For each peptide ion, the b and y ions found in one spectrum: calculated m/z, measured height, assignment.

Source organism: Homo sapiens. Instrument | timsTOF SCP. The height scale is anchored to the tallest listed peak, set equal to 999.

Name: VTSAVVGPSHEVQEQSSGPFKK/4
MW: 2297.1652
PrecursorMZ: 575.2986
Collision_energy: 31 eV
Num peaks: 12
288.679 999 y5++
359.193 385 b4
458.261 666 b5
468.251 614 b10++
568.291 803 y10++
576.350 261 y5
750.414 215 y7
798.436 398 b9
871.429 718 y16++
878.473 65 y8
920.963 542 y17++
1007.516 483 y9

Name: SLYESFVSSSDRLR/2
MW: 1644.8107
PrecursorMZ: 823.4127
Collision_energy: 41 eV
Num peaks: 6
444.304 999 y3
493.229 464 b4
727.330 598 b6
820.427 433 y7
826.398 755 b7
919.496 496 y8

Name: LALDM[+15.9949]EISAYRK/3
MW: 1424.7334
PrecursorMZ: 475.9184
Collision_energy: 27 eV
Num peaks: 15
312.677 539 y5++
413.239 354 b4
466.277 522 y3
507.258 640 y8++
537.314 427 y4
560.275 730 b5
564.771 690 y9++
621.313 808 y10++
624.346 831 y5
656.832 999 y11++
689.317 438 b6
737.430 511 y6
866.473 382 y7
1013.508 354 y8
1128.535 253 y9

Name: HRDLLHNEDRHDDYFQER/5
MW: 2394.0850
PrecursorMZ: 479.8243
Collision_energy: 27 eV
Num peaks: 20
205.101 484 b3++
261.643 407 b4++
304.162 456 y2
318.185 28 b5++
386.714 367 b6++
409.194 539 b3
432.220 808 y3
443.736 435 b7++
522.278 302 b4
565.771 219 b9++
579.289 999 y4
635.362 200 b5
643.821 339 b10++
742.352 216 y5
755.321 247 y11++
827.377 512 b13++
857.379 256 y6
908.909 318 b14++
972.406 185 y7
1129.520 200 y17++

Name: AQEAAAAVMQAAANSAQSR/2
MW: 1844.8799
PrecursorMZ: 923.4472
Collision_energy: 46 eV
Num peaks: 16
329.146 426 b3
390.210 410 y3
400.183 589 b4
471.220 121 b5
542.257 352 b6
548.279 315 y5
613.294 999 b7
662.322 505 y6
712.362 673 b8
733.359 589 y7
804.396 421 y8
843.403 342 b9
875.433 289 y9
1003.492 589 y10
1184.573 231 b13
1375.675 347 y14